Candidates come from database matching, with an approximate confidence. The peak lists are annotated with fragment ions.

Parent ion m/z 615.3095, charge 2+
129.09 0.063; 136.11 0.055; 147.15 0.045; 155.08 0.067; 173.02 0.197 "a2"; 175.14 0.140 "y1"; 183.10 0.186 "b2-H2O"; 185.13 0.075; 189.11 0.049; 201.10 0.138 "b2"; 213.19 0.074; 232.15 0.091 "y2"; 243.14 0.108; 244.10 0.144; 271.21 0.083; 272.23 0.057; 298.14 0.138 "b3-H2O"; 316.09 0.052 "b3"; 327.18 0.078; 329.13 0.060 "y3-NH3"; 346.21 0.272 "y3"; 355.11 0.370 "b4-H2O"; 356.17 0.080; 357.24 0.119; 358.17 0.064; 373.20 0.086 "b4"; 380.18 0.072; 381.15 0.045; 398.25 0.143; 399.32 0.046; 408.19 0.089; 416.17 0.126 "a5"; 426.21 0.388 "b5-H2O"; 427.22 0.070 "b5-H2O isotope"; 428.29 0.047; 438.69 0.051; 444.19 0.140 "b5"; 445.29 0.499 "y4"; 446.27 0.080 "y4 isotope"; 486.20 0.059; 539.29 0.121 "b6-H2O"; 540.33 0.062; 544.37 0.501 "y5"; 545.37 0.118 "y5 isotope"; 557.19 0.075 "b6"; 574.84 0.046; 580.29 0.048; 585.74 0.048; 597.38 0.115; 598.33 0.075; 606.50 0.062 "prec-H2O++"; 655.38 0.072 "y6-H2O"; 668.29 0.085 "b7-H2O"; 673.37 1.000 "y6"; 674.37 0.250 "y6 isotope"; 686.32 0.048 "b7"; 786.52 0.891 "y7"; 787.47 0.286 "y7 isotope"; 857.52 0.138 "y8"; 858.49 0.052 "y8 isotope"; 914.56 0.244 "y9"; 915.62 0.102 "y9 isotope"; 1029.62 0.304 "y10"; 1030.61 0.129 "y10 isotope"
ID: EADGALEVVNGR (99%)
PTMs: none
Chemical formula: C50H84N16O20
Theoretical neutral mass: 1228.6048 Da
Cleavages seen: 10 of 11
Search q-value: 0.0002
Protein: Amino acid ABC transporter, periplasmic amino acid-binding protein (DVU_0966, Q72DG3)
Residues: 180-191
Measured neutral mass: 1228.604 Da

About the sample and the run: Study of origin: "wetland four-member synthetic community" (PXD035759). Sample conditions: organism: Ruminiclostridium cellulolyticum + Desulfovibrio vulgaris + Methanospirillum hungatei + Methanosaeta concilii; strain: H10 + Hildenborough + JF-1 + GP6; material: cells (quad-culture cell pellet); medium: modified VM medium with 10 g/L cellulose. The digest was prepared with trypsin. MS/MS on LTQ Orbitrap Elite, fragmentation by HCD. Fragment m/z values are accurate only to about 0.5.